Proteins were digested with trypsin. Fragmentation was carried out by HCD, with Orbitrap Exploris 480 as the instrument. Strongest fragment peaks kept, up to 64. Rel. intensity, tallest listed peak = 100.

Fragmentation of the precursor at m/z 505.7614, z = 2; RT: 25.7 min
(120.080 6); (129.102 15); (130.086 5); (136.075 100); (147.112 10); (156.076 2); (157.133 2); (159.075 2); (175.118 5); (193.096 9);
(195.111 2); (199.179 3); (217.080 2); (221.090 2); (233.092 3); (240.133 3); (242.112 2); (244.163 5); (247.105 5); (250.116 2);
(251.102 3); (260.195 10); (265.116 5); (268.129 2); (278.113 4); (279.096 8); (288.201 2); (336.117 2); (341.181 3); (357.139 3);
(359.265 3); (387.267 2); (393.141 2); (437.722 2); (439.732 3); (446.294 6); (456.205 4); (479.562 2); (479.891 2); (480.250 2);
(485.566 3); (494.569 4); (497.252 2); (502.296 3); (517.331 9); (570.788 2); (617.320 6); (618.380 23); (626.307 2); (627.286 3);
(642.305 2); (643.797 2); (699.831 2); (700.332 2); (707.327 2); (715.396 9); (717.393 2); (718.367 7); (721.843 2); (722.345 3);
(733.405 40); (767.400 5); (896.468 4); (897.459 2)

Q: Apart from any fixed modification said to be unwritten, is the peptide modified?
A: Nope.

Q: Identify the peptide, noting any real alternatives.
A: GGYDTASVLK, probability 0.99

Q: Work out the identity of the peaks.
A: imm Y = 136.075 | y7 = 733.405 | y6 = 618.380 | y1-18 = 129.102 | y1 = 147.112 | y2 = 260.195 | y7-18 = 715.396 | y5 = 517.331 | int(GY-28) = 193.096 | int(YD) = 279.096 | y4 = 446.294 | y1-17 = 130.086 | y8 = 896.468 | b3 = 278.113 | y8-18^2 = 439.732 | int(YD-28) = 251.102 | y3 = 359.265 | b4 = 393.141 | precursor-17^2 = 497.252 | int(DT) = 217.080 | int(GY) = 221.090 | int(AS) = 159.075 | int(GYD) = 336.117 | a3 = 250.116

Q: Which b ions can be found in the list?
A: b3 and b4.

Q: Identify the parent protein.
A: FAM172 family protein homolog Y75B8A.31 (Y75B8A.31, Q9XW78), residues 180 to 189.

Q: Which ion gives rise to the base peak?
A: The peak at m/z 136.075 is imm Y: the immonium ion of tyrosine.

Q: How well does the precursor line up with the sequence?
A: Calculation gives m/z 505.7613, hence an error of +0.2 ppm.